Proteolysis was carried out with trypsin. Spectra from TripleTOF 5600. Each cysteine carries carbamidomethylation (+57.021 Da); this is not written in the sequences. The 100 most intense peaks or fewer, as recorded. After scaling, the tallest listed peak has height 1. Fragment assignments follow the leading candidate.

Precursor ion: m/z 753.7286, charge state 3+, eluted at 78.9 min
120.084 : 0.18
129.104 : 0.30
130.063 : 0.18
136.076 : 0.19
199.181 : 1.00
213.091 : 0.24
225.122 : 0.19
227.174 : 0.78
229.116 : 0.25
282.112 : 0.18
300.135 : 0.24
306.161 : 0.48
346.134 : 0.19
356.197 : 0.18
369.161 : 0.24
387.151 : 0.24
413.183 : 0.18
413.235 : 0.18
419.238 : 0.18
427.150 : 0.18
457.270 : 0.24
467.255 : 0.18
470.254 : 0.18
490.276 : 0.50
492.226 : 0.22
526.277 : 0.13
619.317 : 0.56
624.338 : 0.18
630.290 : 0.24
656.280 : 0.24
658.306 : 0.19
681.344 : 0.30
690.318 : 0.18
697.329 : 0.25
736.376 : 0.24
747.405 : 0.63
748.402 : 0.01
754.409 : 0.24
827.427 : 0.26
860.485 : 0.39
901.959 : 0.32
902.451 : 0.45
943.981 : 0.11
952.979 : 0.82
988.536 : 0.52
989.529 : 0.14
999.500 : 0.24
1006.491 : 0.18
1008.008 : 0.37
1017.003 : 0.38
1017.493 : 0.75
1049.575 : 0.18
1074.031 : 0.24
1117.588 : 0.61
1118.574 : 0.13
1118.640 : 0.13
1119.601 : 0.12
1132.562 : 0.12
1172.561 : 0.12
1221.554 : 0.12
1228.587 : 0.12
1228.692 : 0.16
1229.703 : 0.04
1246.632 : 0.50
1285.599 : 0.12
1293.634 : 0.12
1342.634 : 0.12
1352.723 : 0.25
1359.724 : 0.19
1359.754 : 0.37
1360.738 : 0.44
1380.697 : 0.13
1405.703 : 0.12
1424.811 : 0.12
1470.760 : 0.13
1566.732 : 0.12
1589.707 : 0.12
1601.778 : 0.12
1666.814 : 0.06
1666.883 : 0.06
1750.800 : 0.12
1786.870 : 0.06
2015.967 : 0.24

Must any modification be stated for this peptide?
None.

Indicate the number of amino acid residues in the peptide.
Residues: 19.

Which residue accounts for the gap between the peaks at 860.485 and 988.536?
The observed gap, 128.051, agrees with the residue mass of glutamine (Q), 128.059.

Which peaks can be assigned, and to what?
- 199.181: a2
- 227.174: b2
- 306.161: y2
- 419.238: y3
- 457.270: b4
- 490.276: y4
- 526.277: b5-18
- 619.317: y5
- 747.405: y6
- 748.402: y6+i
- 860.485: y7
- 901.959: y15(2+)
- 943.981: y16-17(2+)
- 988.536: y8
- 1008.008: y17-18(2+)
- 1017.003: y17(2+)
- 1117.588: y9
- 1246.632: y10
- 1359.724: y11
- 1470.760: y12-17
- 2015.967: y17-17

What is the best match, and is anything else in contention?
1) LLETSNNQLEEQIKEALMR (0.99)

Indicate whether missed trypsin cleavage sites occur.
Total missed: 1 (after K14).